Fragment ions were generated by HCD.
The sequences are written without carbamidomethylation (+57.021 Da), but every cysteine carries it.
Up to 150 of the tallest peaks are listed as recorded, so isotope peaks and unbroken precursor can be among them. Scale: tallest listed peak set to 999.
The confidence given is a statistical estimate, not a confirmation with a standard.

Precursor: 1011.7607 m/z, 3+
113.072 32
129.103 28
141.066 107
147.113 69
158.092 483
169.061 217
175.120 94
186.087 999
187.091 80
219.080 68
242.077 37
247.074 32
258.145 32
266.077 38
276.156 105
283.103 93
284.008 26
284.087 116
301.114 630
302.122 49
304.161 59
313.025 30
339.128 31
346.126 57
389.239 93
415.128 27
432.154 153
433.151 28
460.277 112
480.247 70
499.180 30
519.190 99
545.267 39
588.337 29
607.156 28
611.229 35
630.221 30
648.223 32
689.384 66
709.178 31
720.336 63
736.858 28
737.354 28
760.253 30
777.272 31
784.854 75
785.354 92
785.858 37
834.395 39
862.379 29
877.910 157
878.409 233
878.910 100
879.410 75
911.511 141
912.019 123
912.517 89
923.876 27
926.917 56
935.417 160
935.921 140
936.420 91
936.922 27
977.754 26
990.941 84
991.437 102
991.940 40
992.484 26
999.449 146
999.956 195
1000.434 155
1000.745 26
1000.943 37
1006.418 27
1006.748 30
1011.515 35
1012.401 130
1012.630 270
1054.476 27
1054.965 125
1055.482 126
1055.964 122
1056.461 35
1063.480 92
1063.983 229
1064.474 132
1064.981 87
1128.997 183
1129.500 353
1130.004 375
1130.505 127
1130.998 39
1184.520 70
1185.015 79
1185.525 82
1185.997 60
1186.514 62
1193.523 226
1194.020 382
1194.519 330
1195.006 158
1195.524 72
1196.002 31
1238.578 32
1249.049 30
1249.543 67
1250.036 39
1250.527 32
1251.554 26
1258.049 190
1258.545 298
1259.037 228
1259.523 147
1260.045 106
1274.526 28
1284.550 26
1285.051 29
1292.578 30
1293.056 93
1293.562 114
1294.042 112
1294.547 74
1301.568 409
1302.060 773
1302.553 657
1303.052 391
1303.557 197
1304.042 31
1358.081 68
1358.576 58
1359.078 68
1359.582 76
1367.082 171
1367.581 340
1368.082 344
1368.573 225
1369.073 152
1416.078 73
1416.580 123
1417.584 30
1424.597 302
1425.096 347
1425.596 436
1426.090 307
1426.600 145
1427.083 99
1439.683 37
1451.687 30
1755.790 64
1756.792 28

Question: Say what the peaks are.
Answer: 1439.683 -> y12; 720.336 -> y12^2+; 784.854 -> y13^2+; 834.395 -> y14^2+; 877.910 -> y15^2+; 935.417 -> y16^2+; 999.449 -> y17^2+; 1063.480 -> y18^2+; 1128.997 -> y19^2+; 1193.523 -> y20^2+; 1258.049 -> y21^2+; 1301.568 -> y22^2+; 1367.082 -> y23^2+; 1424.597 -> y24^2+; 186.087 -> b2; 301.114 -> b3; 432.154 -> b4; 519.190 -> b5; 648.223 -> b6; 777.272 -> b7; 926.917 -> y16-NH3^2+; 990.941 -> y17-NH3^2+; 1054.476 -> y18-H2O^2+; 1054.965 -> y18-NH3^2+; 1184.520 -> y20-H2O^2+; 1249.049 -> y21-H2O^2+; 1249.543 -> y21-NH3^2+; 1292.578 -> y22-H2O^2+; 1293.056 -> y22-NH3^2+; 1358.081 -> y23-H2O^2+; 1416.078 -> y24-NH3^2+; 169.061 -> b2-NH3; 283.103 -> b3-H2O; 284.087 -> b3-NH3; 415.128 -> b4-NH3; 630.221 -> b6-H2O; 760.253 -> b7-NH3; 158.092 -> a2; 219.080 -> int MS; 247.074 -> int DM; 258.145 -> int EK; 187.091 -> b2 isotope; 785.354 -> y13^2+ isotope; 785.858 -> y13^2+ 2nd isotope; 878.409 -> y15^2+ isotope; 878.910 -> y15^2+ 2nd isotope; 879.410 -> y15^2+ 3rd isotope; 935.921 -> y16^2+ isotope; 936.420 -> y16^2+ 2nd isotope; 936.922 -> y16^2+ 3rd isotope; 991.437 -> y17-NH3^2+ isotope; 991.940 -> y17-NH3^2+ 2nd isotope; 999.956 -> y17^2+ isotope; 1063.983 -> y18^2+ isotope; 1129.500 -> y19^2+ isotope; 1130.004 -> y19^2+ 2nd isotope; 1130.505 -> y19^2+ 3rd isotope; 1185.015 -> y20-H2O^2+ isotope; 1185.525 -> y20-H2O^2+ 2nd isotope; 1194.020 -> y20^2+ isotope; 1194.519 -> y20^2+ 2nd isotope; 1250.036 -> y21-NH3^2+ isotope; 1258.545 -> y21^2+ isotope; 1259.037 -> y21^2+ 2nd isotope; 1293.562 -> y22-NH3^2+ isotope; 1302.060 -> y22^2+ isotope; 1302.553 -> y22^2+ 2nd isotope; 1303.052 -> y22^2+ 3rd isotope; 1358.576 -> y23-H2O^2+ isotope; 1359.078 -> y23-H2O^2+ 2nd isotope; 1359.582 -> y23-H2O^2+ 3rd isotope; 1367.581 -> y23^2+ isotope; 1368.082 -> y23^2+ 2nd isotope; 1368.573 -> y23^2+ 3rd isotope; 1416.580 -> y24-NH3^2+ isotope; 1425.096 -> y24^2+ isotope; 1425.596 -> y24^2+ 2nd isotope; 1426.090 -> y24^2+ 3rd isotope

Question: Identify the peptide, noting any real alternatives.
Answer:
  NADMSEEMQQDSVECATQALEKYNIE	99%

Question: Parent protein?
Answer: Dynein light chain 1, cytoplasmic (DYNLL1, P63167), residues 10 to 35.

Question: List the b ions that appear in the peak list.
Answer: b2, b3, b4, b5, b6 and b7.

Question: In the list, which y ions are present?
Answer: y12, y13, y14, y15, y16, y17, y18, y19, y20, y21, y22, y23 and y24.